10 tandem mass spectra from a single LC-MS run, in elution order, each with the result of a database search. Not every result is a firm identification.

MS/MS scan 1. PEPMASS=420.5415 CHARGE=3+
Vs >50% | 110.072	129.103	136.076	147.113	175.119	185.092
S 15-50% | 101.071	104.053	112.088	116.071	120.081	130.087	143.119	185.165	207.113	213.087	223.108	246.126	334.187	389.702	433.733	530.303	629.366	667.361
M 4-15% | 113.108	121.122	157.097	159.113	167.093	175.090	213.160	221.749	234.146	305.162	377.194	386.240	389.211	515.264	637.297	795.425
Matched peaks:
175.119 → y1
530.303 → y4
667.361 → y5
334.187 → y5 2+
795.425 → y6
433.733 → y7 2+
515.264 → y8 2+
389.702 → y6-NH3 2+
213.087 → b2-H2O
116.071 → a1
101.071 → imm Q
110.072 → imm H
112.088 → imm R-NH3
136.076 → imm Y
Putative IDs:
1. (ac)-TSYAQHQQVR | 0.99
Modified residues: acetylation on the N-terminus | Bond coverage: 6 of 9 | Protein match: Small ribosomal subunit protein eS1 (RPS3A, P61247) | Residues the ladder does not order: T1-S2, Q7-V9

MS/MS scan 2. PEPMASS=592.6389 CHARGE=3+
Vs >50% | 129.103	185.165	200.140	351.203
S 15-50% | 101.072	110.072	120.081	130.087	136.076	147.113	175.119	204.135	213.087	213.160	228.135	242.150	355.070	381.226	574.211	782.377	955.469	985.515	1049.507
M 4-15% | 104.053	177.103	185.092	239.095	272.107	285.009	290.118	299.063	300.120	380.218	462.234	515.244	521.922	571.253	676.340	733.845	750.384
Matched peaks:
147.113 → y1
1049.507 → y9
676.340 → y12 2+
733.845 → y13 2+
782.377 → y14 2+
521.922 → y14 3+
213.160 → b2
129.103 → y1-H2O
130.087 → y1-NH3
985.515 → y9-CH4SO
185.165 → a2
300.120 → internal PDS
515.244 → internal PDSSK
104.053 → imm M
110.072 → imm H
136.076 → imm Y
Putative IDs:
1. IVPDSSKPASM(ox)SHYLK | 0.90
Modified residues: oxidation on M11 | Bond coverage: 5 of 15 | Protein match: Dimethylaniline monooxygenase [N-oxide-forming] 4 (FMO4, P31512) | Residues the ladder does not order: I1-V2, S5-K7, P8-L15

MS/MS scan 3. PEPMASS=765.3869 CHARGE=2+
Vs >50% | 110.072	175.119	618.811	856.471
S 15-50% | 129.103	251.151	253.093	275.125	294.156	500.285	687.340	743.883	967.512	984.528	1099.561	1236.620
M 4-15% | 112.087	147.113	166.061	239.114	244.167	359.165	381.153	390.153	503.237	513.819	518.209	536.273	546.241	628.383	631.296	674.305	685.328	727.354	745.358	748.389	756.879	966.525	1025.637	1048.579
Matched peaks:
175.119 → y1
500.285 → y4
628.383 → y5
856.471 → y7
984.528 → y8
1099.561 → y9
1236.620 → y10
618.811 → y10 2+
687.340 → y11 2+
294.156 → b2
546.241 → b4
674.305 → b5
966.525 → y8-H2O
967.512 → y8-NH3
129.103 → a1
756.879 → precursor-NH3 2+
253.093 → internal HD
275.125 → internal HH
381.153 → internal HDQ
390.153 → internal HHD
518.209 → internal HHDQ
110.072 → imm H
112.087 → imm R-NH3
Putative IDs:
1. (carb)-IHHDQPMKPLDR | 0.99
Modified residues: carbamylation on the N-terminus | Bond coverage: 8 of 11 | Protein match: UDP-glucuronosyltransferase 2B15 (UGT2B15, P54855) | Residues the ladder does not order: P6-M7, P9-D11

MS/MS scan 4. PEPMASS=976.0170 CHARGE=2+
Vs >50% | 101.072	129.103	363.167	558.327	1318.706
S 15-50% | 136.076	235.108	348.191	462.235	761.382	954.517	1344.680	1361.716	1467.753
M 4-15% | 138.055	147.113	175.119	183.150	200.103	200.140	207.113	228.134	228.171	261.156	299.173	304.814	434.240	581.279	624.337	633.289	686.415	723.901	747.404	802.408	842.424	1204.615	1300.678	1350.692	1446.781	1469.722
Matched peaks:
147.113 → y1
261.156 → y2
348.191 → y3
558.327 → y5
686.415 → y6
1318.706 → y12
1446.781 → y13
723.901 → y13 2+
129.103 → y1-H2O
1204.615 → y11-NH3
1300.678 → y12-H2O
299.173 → internal AQV
633.289 → internal PDGTYV
101.072 → imm Q
136.076 → imm Y
Putative IDs:
1. (carb)-YAQVKPDGTYVKPLSNK | 0.75
2. YAQVK(carb)PDGTYVKPLSNK | 0.15
The fragments leave the site open.
Protein match: Peroxisomal acyl-coenzyme A oxidase 1 (ACOX1, Q15067)

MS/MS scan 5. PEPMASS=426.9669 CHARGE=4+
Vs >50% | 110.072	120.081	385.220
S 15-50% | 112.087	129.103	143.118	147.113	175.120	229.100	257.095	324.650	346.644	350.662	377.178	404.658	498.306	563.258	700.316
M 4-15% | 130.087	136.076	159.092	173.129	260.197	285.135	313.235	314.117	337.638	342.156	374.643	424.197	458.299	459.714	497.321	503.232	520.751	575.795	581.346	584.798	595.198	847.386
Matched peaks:
175.120 → y1
377.178 → y3
563.258 → y4
700.316 → y5
350.662 → y5 2+
847.386 → y6
424.197 → y6 2+
459.714 → y7 2+
503.232 → y8 2+
385.220 → b3
498.306 → b4
581.346 → b5-H2O
285.135 → internal FH
110.072 → imm H
112.087 → imm R-NH3
120.081 → imm F
159.092 → imm W
Putative IDs:
1. RLDLTTSAFHWSDR | 0.99
Modified residues: none | Bond coverage: 9 of 13 | Protein match: Protein FAM98C (FAM98C, Q17RN3) | Residues the ladder does not order: R1-D3, S12-D13

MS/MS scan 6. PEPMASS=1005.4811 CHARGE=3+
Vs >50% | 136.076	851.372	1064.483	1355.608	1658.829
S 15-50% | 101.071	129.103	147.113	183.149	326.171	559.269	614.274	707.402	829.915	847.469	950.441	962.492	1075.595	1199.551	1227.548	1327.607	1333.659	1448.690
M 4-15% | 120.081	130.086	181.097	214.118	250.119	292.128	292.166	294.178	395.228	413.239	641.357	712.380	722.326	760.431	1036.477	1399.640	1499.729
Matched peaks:
147.113 → y1
760.431 → y6
847.469 → y7
962.492 → y8
1333.659 → y11
1448.690 → y12
1658.829 → y14
829.915 → y14 2+
559.269 → b4
722.326 → b5
851.372 → b6
950.441 → b7
1064.483 → b8
1227.548 → b9
614.274 → b9 2+
1355.608 → b10
129.103 → y1-H2O
130.086 → y1-NH3
1199.551 → a9
1327.607 → a10
214.118 → internal VN
292.128 → internal YQ
326.171 → internal PLD
101.071 → imm Q
136.076 → imm Y
Putative IDs:
1. RIEC(cam)YEVNYQPLDEELDSHLSYIK with an M+1 precursor | 0.90
Modified residues: carbamidomethylation on C4 | Bond coverage: 13 of 23 | Protein match: 6-phosphofructo-2-kinase/fructose-2,6-bisphosphatase 1 (PFKFB1, P16118) | Residues the ladder does not order: R1-C4, P11-L12, E14-L16, H19-I23

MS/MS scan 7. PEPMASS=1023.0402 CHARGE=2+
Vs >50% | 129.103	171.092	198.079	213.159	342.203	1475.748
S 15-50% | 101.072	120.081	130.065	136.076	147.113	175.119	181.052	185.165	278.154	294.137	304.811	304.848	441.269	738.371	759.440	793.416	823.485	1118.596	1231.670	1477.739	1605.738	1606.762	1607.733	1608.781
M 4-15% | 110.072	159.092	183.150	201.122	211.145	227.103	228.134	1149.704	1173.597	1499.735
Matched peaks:
147.113 → y1
278.154 → y2
1475.748 → y12
738.371 → y12 2+
213.159 → b2
342.203 → b3
441.269 → b4
129.103 → y1-H2O
185.165 → a2
101.072 → imm Q
Putative IDs:
1. VLEVQPEKLELIMDEMK with an M+1 precursor | 0.90
Modified residues: none | Bond coverage: 6 of 16 | Protein match: Pumilio homolog 3 (PUM3, Q15397) | Residues the ladder does not order: V1-L2, P6-E15

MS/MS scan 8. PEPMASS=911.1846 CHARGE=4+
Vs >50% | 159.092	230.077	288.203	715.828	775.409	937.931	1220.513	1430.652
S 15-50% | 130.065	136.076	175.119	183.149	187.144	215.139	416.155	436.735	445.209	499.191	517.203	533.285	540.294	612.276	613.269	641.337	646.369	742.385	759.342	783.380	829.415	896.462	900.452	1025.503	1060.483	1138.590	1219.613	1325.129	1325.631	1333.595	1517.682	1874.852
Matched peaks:
175.119 → y1
288.203 → y2
540.294 → y4
641.337 → y5
742.385 → y6
829.415 → y7
900.452 → y8
1060.483 → y9
1220.513 → y10
1333.595 → y11
445.209 → y11 3+
1430.652 → y12
715.828 → y12 2+
1517.682 → y13
759.342 → y13 2+
1874.852 → y16
937.931 → y16 2+
1325.129 → y24 2+
230.077 → b2
416.155 → b3
517.203 → b4
499.191 → b4-H2O
612.276 → b5-H2O
187.144 → internal TL-CO
215.139 → internal TL
533.285 → internal PGAGHL
136.076 → imm Y
159.092 → imm W
1325.631 → y24 2+ M+1
Putative IDs:
1. NN(deam)WTLLSYPGAGHLIEPPYSPLC(cam)C(cam)ASTTHDLR | 0.60
2. N(deam)NWTLLSYPGAGHLIEPPYSPLC(cam)C(cam)ASTTHDLR | 0.40
The fragments leave the site open.
Protein match: Bile acid-CoA:amino acid N-acyltransferase (BAAT, Q14032)

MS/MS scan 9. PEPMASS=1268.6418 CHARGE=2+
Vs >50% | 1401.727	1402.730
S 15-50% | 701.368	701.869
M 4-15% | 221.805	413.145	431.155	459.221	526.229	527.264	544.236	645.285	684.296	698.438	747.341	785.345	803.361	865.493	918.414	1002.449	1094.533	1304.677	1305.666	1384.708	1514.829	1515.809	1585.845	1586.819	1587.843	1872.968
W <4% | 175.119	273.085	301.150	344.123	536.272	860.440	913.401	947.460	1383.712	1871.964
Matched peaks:
175.119 → y1
527.264 → y4
747.341 → y6
860.440 → y7
947.460 → y8
1094.533 → y9
1304.677 → y11
1401.727 → y12
701.368 → y12 2+
1514.829 → y13
1585.845 → y14
1871.964 → y17
1383.712 → y12-H2O
1384.708 → y12-NH3
301.150 → internal TQA
701.869 → y12 2+ M+1
1402.730 → y12 M+1
1872.968 → y17 M+1
Putative IDs:
1. Q(deam)YASLTGTQALPPLFSLGYHQSR | 0.55
2. QYASLTGTQ(deam)ALPPLFSLGYHQSR | 0.40
3. QYASLTGTQALPPLFSLGYHQSR with an M+1 precursor | 0.05
Protein match: Neutral alpha-glucosidase AB (GANAB, Q14697)

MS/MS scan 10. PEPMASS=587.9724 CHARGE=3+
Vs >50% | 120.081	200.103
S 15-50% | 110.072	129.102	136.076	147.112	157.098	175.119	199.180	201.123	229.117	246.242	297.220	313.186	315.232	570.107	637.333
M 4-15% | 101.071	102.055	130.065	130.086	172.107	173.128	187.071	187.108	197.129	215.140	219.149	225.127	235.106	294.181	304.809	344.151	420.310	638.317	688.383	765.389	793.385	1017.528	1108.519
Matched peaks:
147.112 → y1
294.181 → y2
637.333 → y5
765.389 → y6
1108.519 → y9
200.103 → b2
313.186 → b3
129.102 → y1-H2O
130.086 → y1-NH3
172.107 → a2
101.071 → imm Q
120.081 → imm F
Putative IDs:
1. (carb)-GVLLDIDDLQTNQFK | 0.99
Modified residues: carbamylation on the N-terminus | Bond coverage: 7 of 14 | Protein match: Ras GTPase-activating-like protein IQGAP2 (IQGAP2, Q13576) | Residues the ladder does not order: G1-V2, L4-I6, D7-L9, T11-Q13

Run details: Species of origin: Homo sapiens. Sample details: material: liver tissue; method: LC-MS/MS, Q Exactive HF. Digestion of the proteins employed trypsin. Fragmentation was done with HCD.